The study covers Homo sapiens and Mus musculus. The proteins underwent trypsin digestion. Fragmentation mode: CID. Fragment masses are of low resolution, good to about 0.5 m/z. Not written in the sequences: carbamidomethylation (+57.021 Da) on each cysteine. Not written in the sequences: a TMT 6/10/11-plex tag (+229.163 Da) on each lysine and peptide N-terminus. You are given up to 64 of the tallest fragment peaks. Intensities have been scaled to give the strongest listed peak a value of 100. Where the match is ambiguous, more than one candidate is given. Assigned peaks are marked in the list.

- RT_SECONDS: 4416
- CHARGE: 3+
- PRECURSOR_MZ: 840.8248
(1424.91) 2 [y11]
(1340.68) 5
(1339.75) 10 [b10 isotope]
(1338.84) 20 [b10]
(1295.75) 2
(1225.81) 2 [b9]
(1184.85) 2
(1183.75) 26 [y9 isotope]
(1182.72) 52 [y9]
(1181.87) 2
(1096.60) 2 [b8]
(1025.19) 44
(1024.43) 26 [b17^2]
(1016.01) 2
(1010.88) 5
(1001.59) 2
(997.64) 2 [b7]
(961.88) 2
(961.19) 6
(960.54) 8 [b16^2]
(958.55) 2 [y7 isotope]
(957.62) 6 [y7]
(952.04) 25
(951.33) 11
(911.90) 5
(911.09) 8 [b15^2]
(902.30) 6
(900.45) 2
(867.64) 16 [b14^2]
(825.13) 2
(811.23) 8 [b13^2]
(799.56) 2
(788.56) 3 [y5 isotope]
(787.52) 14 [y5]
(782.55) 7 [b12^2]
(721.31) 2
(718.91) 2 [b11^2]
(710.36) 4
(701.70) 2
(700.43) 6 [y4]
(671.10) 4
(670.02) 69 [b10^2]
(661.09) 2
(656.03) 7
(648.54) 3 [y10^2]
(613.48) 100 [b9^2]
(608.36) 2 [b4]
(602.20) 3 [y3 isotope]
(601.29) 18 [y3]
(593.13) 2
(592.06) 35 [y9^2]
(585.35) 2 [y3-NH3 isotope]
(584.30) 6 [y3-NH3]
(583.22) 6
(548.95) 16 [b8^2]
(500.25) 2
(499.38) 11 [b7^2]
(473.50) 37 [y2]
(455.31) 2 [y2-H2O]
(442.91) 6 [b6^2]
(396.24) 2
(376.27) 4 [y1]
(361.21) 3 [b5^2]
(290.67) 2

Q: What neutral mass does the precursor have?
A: Mass (neutral) 2519.453 Da, computed as (m/z − 1.00728) × 3.

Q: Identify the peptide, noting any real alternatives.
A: SPGHLYLVEIPQGLSVQPK 99%